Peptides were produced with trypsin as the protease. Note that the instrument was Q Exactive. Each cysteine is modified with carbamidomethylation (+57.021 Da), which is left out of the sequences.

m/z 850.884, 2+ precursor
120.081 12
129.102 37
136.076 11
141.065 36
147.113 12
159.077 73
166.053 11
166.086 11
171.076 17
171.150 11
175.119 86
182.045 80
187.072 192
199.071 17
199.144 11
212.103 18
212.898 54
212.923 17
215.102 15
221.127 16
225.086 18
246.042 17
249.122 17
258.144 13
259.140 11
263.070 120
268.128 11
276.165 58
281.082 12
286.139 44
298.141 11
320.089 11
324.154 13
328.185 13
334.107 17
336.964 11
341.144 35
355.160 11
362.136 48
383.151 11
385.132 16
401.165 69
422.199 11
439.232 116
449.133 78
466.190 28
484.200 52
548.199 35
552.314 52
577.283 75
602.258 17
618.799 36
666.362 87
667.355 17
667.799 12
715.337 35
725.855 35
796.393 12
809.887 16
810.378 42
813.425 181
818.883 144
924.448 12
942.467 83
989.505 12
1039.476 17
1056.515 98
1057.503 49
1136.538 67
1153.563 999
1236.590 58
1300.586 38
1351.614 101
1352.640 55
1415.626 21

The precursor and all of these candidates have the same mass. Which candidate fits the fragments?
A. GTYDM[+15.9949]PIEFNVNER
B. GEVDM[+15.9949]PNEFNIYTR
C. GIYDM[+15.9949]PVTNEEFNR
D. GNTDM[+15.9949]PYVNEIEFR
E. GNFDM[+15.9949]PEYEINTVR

Pick B, GEVDM[+15.9949]PNEFNIYTR. The b and y ions that match come to 2 for A, 16 for B, 1 for C, 1 for D and 1 for E.

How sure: 0.99
Fragment ions: {"120.081": "Imm-F", "136.076": "Imm-Y", "159.077": "a2", "175.119": "y1", "187.072": "b2", "212.103": "internal PN", "215.102": "internal VD", "258.144": "a3", "259.140": "y2-NH3", "263.070": "internal DM[+15.9949]", "268.128": "b3-H2O", "276.165": "y2", "286.139": "b3", "341.144": "internal PNE", "362.136": "internal VDM[+15.9949]", "383.151": "b4-H2O", "401.165": "b4", "422.199": "y3-NH3", "439.232": "y3", "484.200": "b5-CH4SO", "548.199": "b5", "552.314": "y4", "577.283": "y9++", "602.258": "internal PNEFN", "666.362": "y5", "715.337": "internal PNEFNI", "796.393": "y6-NH3", "813.425": "y6", "818.883": "prec-CH4SO++", "924.448": "y7-H2O", "942.467": "y7", "1039.476": "y8-NH3", "1056.515": "y8", "1136.538": "y9-NH3", "1153.563": "y9", "1300.586": "y10", "1415.626": "y11"}